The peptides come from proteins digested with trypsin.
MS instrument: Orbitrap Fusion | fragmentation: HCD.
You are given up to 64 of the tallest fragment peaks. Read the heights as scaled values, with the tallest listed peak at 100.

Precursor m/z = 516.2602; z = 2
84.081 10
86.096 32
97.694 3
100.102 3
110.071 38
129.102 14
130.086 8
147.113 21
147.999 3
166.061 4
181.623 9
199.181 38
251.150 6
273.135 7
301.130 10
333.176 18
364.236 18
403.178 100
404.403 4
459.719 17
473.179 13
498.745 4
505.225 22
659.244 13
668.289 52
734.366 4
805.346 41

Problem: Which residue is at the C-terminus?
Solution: Residue: lysine (K).

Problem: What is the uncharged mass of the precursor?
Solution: (m/z − 1.00728) × 2 = 1030.506 Da.

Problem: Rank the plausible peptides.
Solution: LIHYGDGEK (99%)

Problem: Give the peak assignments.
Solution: {"y7^2+": 403.178, "y6": 668.289, "y7": 805.346, "imm(H)": 110.071, "a2": 199.181, "imm(L/I)": 86.096, "y5": 505.225, "y1": 147.113, "b3": 364.236, "y3": 333.176, "y8^2+": 459.719, "y1-H2O": 129.102, "HYGD internal": 473.179, "HY internal": 301.130, "imm(K-NH3)": 84.081, "y1-NH3": 130.086, "HY-CO internal": 273.135, "IH internal": 251.150}

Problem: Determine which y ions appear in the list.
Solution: y1, y3, y5, y6, y7 and y8.